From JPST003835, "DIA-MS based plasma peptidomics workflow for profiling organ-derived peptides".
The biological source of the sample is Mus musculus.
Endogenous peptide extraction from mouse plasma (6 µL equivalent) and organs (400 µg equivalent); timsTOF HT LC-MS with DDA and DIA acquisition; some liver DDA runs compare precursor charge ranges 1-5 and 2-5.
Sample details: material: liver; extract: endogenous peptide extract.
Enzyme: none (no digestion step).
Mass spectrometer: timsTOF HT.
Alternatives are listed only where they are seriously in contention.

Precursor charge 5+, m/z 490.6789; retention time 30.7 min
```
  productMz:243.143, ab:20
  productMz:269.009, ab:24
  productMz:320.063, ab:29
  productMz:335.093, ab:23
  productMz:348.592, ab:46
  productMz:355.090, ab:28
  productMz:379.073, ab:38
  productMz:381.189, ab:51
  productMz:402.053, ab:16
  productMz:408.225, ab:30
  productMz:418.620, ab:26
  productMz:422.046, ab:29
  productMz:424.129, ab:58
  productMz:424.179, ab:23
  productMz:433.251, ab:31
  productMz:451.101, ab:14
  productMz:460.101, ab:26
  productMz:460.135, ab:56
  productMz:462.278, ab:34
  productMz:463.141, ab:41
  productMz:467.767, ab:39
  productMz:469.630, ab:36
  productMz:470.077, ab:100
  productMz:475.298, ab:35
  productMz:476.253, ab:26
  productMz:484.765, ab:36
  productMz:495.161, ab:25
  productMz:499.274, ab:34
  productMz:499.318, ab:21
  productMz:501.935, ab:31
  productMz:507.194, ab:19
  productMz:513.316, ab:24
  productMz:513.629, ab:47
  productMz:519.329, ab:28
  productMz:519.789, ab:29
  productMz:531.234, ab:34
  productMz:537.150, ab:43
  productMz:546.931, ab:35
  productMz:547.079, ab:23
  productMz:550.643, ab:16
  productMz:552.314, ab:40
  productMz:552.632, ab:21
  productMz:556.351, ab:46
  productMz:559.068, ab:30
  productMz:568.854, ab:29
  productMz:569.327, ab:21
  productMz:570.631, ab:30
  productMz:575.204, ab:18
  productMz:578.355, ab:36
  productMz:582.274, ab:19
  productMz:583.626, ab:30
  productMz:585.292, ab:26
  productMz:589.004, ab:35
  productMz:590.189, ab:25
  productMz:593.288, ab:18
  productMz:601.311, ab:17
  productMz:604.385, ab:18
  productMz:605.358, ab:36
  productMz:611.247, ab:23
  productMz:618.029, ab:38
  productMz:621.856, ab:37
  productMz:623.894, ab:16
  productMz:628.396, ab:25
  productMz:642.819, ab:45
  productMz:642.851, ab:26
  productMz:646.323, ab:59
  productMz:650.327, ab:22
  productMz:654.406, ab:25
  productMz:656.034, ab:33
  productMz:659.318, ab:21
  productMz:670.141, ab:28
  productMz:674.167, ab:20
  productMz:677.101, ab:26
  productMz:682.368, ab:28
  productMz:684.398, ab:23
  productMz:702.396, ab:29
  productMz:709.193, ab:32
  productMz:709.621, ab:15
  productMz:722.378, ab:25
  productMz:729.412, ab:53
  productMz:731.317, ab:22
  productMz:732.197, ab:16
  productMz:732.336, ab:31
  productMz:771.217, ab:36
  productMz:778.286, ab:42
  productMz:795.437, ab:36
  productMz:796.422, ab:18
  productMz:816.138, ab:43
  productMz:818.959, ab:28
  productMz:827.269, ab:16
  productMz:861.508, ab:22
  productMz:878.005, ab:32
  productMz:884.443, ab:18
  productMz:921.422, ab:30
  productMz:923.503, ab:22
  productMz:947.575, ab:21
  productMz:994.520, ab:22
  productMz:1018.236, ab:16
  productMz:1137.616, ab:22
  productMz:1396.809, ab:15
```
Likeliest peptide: NKELDPVQKLFVDKIREYKS
Match confidence: 90%
Mods: none
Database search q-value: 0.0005
Precursor neutral mass: 2448.358 Da
Order not shown by the fragments: N1-K2, E3-V7, Q8-L10, I15-S20
Interpreted peaks:
* 795.437 = y6
* 462.278 = y7^2
* 519.789 = y8^2
* 1137.616 = y9
* 569.327 = y9^2
* 642.851 = y10^2
* 243.143 = b2
* 796.422 = b7
* 552.314 = b14^3
* 818.959 = b14-18^2